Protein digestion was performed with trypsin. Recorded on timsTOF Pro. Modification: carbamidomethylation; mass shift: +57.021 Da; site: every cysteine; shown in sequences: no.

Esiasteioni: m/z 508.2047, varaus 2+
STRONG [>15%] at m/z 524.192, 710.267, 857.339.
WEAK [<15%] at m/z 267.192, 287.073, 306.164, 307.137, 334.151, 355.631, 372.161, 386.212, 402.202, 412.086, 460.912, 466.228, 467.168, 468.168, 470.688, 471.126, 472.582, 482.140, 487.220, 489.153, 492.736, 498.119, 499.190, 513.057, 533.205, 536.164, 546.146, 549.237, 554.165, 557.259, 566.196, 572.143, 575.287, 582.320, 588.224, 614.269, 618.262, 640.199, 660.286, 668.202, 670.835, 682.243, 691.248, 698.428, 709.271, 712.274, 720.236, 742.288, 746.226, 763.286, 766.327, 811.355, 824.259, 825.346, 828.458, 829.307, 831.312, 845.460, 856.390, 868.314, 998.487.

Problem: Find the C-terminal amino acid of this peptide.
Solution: Lysine (K)

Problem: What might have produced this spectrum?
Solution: GTFWGCCK (confidence 99%)

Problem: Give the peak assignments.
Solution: 307.137 (y2), 467.168 (y3), 524.192 (y4), 710.267 (y5), 355.631 (y5 2+), 857.339 (y6), 549.237 (b5), 709.271 (b6), 470.688 (y7-H2O 2+), 691.248 (b6-H2O), 499.190 (precursor-H2O 2+), 334.151 (internal FW)

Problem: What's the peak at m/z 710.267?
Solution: Identity of m/z 710.267: y5 - the last 5 residues (WGCCK), charge 1+.

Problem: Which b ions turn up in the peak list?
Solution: b5 and b6.

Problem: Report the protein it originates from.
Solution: Uncharacterized protein (PDIGIT_LOCUS13478, A0A9W4UTY8), residues 92 to 99.

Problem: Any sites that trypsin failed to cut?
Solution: No.